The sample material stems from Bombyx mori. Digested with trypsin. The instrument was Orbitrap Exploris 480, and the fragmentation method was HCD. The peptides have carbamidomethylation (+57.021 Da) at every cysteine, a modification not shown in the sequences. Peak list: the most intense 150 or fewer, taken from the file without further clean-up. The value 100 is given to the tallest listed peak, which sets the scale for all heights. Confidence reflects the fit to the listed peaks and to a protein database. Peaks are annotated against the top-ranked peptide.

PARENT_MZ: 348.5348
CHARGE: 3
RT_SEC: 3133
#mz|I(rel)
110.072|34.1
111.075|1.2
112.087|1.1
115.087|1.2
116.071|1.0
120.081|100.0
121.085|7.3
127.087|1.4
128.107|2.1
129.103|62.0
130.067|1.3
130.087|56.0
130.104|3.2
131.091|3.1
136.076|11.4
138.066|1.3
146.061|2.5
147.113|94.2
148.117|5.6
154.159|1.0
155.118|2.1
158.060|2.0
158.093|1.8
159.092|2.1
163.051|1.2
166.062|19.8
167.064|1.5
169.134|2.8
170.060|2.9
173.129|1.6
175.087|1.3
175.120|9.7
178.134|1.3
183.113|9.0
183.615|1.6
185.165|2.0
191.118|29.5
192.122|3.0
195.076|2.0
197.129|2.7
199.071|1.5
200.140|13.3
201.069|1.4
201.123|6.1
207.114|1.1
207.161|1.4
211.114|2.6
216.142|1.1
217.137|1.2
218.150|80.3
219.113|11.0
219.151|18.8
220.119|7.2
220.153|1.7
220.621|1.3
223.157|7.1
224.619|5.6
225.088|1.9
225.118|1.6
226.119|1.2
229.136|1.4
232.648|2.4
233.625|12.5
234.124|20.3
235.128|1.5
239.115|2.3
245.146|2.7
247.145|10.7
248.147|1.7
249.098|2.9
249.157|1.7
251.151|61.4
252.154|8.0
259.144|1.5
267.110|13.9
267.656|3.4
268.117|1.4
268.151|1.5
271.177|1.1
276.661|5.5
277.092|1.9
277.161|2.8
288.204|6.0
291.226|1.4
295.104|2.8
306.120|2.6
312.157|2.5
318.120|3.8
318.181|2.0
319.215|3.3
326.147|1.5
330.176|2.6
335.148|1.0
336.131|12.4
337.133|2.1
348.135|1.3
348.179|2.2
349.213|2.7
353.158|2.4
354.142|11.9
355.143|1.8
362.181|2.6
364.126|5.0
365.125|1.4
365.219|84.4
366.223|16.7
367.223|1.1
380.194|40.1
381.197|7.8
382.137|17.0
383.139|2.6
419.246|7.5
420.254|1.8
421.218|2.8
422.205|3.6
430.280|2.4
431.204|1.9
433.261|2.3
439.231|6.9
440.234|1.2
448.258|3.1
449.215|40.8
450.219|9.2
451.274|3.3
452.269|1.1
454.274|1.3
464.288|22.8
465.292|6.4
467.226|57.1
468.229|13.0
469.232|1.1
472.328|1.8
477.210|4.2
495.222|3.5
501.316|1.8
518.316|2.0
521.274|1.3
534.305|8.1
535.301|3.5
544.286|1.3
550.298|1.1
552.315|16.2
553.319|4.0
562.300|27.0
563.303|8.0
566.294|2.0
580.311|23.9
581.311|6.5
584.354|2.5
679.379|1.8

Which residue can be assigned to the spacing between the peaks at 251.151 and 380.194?
Delta = 129.043; match: glutamate (E) (residue mass 129.043).

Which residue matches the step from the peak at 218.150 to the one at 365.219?
A residue mass of 147.068, that of phenylalanine (F), matches the observed gap of 147.069.

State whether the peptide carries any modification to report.
Nope.

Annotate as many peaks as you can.
147.113: y1, 218.150: y2, 365.219: y3, 183.113: y3++, 464.288: y4, 232.648: y4++, 251.151: b2, 380.194: b3, 467.226: b4, 580.311: b5, 679.379: b6, 129.103: y1-H2O, 130.087: y1-NH3, 200.140: y2-H2O, 201.123: y2-NH3, 362.181: b3-H2O, 449.215: b4-H2O, 562.300: b5-H2O, 223.157: a2, 439.231: a4, 552.315: a5, 191.118: FA-CO internal, 219.113: FA internal, 219.151: VF-CO internal, 239.115: HE-CO internal, 247.145: VF internal, 249.098: HE-H2O internal, 267.110: HE internal, 318.181: VFA internal, 336.131: HES-H2O internal, 354.142: HES internal, 110.072: imm H, 120.081: imm F, 111.075: imm H isotope, 121.085: imm F isotope, 130.104: y1-H2O isotope, 131.091: y1-NH3 isotope, 148.117: y1 isotope, 183.615: y3++ isotope, 192.122: FA-CO internal isotope, 220.153: VF-CO internal isotope, 248.147: VF internal isotope, 252.154: b2 isotope, 337.133: HES-H2O internal isotope, 355.143: HES internal isotope, 366.223: y3 isotope, 367.223: y3 2nd isotope, 381.197: b3 isotope, 440.234: a4 isotope, 450.219: b4-H2O isotope, 465.292: y4 isotope, 468.229: b4 isotope, 469.232: b4 2nd isotope, 553.319: a5 isotope, 563.303: b5-H2O isotope, 581.311: b5 isotope

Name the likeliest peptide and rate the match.
IHESLVFAK
Confidence: 99%
Runners-up: none close

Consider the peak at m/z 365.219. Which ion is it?
m/z 365.219 = y3; the last 3 residues (FAK), charge 1+.